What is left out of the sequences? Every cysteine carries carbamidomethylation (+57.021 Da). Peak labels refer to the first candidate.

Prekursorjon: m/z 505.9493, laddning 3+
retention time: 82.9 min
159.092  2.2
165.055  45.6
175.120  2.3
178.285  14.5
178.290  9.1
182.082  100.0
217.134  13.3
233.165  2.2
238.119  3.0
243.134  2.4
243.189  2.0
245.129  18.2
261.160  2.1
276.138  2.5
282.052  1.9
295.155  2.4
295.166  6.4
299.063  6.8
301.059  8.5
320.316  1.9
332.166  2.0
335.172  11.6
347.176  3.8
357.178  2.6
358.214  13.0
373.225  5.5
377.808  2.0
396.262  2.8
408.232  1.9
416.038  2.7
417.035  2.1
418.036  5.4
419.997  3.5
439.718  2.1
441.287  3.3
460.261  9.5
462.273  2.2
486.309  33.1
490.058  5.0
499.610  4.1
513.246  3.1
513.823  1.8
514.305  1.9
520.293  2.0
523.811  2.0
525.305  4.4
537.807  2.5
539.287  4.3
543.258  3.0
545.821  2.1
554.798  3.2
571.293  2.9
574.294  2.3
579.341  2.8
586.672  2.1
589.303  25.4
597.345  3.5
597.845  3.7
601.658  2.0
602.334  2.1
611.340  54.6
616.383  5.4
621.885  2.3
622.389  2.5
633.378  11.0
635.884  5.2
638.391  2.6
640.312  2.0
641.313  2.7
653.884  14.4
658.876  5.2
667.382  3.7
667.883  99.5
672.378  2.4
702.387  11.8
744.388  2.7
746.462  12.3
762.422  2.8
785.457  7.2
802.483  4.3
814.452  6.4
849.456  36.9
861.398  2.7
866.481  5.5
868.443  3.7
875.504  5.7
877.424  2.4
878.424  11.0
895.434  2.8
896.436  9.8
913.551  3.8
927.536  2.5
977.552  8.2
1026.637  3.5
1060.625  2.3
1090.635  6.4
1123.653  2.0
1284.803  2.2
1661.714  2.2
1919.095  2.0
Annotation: 182.082 -> y1 +Y | 295.166 -> y2 +I | 539.287 -> y4 +PF | 667.382 -> y5 +K | 814.452 -> y6 +F | 927.536 -> y7 +L | 276.138 -> b2 +KM[Oxidation] | 347.176 -> b3 +A | 460.261 -> b4 +L | 589.303 -> b5 +E | 295.155 -> b5++ | 702.387 -> b6 +L | 849.456 -> b7 +F | 977.552 -> b8 +K | 537.807 -> b9++ +P | 611.340 -> b10++ +F | 667.883 -> b11++ +I | 396.262 -> b4-CH4SO | 525.305 -> b5-CH4SO | 571.293 -> b5-H2O | 638.391 -> b6-CH4SO | 785.457 -> b7-CH4SO | 913.551 -> b8-CH4SO | 602.334 -> b10-H2O++ | 658.876 -> b11-H2O++ | 217.134 -> int PF-CO | 233.165 -> int LF-CO | 243.134 -> int LE | 245.129 -> int PF | 261.160 -> int LF | 332.166 -> int M[Oxidation]AL | 358.214 -> int PFI | 373.225 -> int FKP | 486.309 -> int LFKP | 520.293 -> int FKPF
Top hit: KM[Oxidation]ALELFKPFIY, 99%
Formula: C75H114N14O17S; Precursor error: +3.5 ppm; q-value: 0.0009; Source protein: DNA-directed RNA polymerase subunit beta' (rpoC, P0A8T8); Organism: Escherichia coli; Order taken from the database: K1-M2

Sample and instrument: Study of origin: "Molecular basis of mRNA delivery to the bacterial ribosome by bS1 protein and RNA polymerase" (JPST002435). The sample originates from Escherichia coli. Recorded for this sample: fraction: peptide SEC fraction 11. Proteins were proteolysed with trypsin. Spectra were recorded on Orbitrap Fusion Lumos using HCD fragmentation.